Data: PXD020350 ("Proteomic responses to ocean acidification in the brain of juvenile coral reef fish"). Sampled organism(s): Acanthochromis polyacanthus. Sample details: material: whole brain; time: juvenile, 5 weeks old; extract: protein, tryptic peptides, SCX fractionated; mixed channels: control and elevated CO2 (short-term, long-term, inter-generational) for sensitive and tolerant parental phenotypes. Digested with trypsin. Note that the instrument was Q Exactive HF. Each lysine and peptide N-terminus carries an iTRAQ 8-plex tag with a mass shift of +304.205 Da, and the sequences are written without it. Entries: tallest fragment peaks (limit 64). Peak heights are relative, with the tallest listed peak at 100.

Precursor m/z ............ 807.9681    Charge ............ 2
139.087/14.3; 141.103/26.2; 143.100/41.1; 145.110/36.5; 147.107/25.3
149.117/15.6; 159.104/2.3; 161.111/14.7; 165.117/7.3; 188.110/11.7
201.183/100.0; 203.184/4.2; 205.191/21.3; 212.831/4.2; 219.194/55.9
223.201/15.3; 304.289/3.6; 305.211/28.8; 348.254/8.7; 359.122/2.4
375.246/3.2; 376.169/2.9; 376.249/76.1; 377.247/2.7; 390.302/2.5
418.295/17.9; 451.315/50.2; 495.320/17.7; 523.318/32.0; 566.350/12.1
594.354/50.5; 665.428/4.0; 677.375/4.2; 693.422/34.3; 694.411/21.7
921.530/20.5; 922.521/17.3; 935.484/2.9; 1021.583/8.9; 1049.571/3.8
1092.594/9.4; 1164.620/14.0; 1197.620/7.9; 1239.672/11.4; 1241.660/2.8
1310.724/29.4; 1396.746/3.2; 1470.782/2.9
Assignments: whole tag 305.21 | a1 348.25 | int(DQD) 359.12 | b1 376.25 | y1 451.32 | a2 495.32 | b2 523.32 | y2 566.35 | b3 594.35 | a4 665.43 | y3-NH3 677.38 | b4 693.42 | y3 694.41 | b6 921.53 | y5 922.52 | y6 1021.58 | b8 1164.62 | y8 1239.67
Top candidate: AFAVIDQDK
Probability correct: 0.99
Modified residues: only the fixed ones
Monoisotopic mass: 1613.9238 Da
Matched intensity: 46%
Cleavages seen: 7 of 8
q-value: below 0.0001
From protein: Parvalbumin (A0A3Q1EDK8)
Residues: 47-55
Taxon: Acanthochromis polyacanthus
Observed mass: 1613.922 Da